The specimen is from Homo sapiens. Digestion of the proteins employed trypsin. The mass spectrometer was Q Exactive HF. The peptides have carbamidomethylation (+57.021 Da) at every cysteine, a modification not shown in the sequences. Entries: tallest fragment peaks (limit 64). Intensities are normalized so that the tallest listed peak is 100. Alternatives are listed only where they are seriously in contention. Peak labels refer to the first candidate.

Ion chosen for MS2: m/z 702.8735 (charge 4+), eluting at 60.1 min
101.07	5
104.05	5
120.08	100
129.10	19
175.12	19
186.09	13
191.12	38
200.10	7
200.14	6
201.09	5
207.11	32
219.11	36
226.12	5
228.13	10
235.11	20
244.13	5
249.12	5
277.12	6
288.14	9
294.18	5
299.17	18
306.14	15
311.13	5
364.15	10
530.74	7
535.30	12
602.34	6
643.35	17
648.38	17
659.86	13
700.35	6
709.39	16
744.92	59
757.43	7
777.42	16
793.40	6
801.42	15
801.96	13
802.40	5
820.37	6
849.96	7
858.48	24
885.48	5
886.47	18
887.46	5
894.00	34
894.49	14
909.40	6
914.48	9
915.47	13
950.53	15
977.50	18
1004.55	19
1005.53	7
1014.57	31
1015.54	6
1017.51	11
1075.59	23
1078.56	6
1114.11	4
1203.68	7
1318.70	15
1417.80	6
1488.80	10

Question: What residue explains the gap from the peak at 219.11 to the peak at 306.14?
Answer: The spacing of 87.03 matches serine (S), whose residue mass is 87.03.

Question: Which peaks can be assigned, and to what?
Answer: 175.12: y_1, 535.30: y_4, 648.38: y_5, 777.42: y_6, 1004.55: y_8, 1075.59: y_9, 1203.68: y_10, 602.34: y_10++, 1318.70: y_11, 659.86: y_11++, 1417.80: y_12, 709.39: y_12++, 1488.80: y_13, 744.92: y_13++, 858.48: y_15++, 894.00: y_16++, 950.53: y_17++, 1014.57: y_19++, 1114.11: y_21++, 219.11: b_2, 306.14: b_3, 909.40: b_9, 849.96: y_15-NH3++, 885.48: y_16-NH3++, 288.14: b_3-H2O, 820.37: b_8-H2O, 191.12: a_2, 186.09: int QG, 200.10: int AQ, 200.14: int KA, 201.09: int EA, 207.11: int SF-CO, 228.13: int NI, 235.11: int SF, 244.13: int DK, 249.12: int FE-CO, 277.12: int FE, 299.17: int LAN, 101.07: imm. Q, 104.05: imm. M, 120.08: imm. F

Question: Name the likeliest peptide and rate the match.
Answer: FASFEAQGALANIAVDKANLEIMTKR
P(correct): 99%

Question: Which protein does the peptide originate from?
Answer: HLA class II histocompatibility antigen, DR alpha chain (HLA-DRA, P01903), residues 76 to 101.

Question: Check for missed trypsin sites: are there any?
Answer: The chain stayed uncut after K17 and K25, which makes 2.

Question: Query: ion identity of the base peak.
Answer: m/z 120.08: imm. F, the immonium ion of phenylalanine.

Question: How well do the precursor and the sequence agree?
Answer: +0.3 ppm, based on a calculated m/z of 702.8733.